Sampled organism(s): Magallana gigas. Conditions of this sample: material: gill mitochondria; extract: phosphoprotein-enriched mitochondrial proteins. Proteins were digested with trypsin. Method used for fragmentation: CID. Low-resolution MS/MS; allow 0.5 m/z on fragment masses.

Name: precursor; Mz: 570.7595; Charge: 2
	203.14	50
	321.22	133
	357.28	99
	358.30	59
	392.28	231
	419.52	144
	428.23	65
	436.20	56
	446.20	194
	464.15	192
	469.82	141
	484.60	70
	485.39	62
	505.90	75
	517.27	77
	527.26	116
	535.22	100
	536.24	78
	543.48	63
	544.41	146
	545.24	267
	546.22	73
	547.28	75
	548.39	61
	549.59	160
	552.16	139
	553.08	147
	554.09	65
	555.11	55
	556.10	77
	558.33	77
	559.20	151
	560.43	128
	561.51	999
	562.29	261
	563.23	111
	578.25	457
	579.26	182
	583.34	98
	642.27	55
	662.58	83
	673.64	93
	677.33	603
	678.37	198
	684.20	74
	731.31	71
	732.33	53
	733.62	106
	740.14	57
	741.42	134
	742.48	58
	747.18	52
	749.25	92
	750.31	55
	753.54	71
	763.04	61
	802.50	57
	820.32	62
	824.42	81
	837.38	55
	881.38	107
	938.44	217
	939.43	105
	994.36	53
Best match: SDGGFVWAC(pam)K 90%
PTMs: propionamide on C9
Molecular formula: C51H73N13O15S
Mass error: -2.2 ppm
Explained intensity: 59%
Bonds covered: 9 of 9
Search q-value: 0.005
Measured neutral mass: 1139.504 Da
Fragment assignments:
| m/z | ion |
|---|---|
| 561.51 | prec-H2O^2 |
| 677.33 | y5 |
| 578.25 | y4 |
| 545.24 | b6-H2O |
| 392.28 | y3 |
| 938.44 | y8 |
| 678.37 | y5 13C |
| 446.20 | b5-H2O |
| 464.15 | b5 |
| 579.26 | y4 13C |
| 469.82 | y8^2 |
| 321.22 | y2 |
| 527.26 | y9^2 |
| 563.23 | b6 |
| 881.38 | y7 |
| 939.43 | y8 13C |
| 535.22 | a6 |
| 749.25 | b7 |
| 824.42 | y6 |
| 546.22 | b6-H2O 13C |
| 731.31 | b7-H2O |
| 820.32 | b8 |
| 436.20 | a5 |
| 750.31 | b7 13C |
| 994.36 | b9 |
| 203.14 | b2 |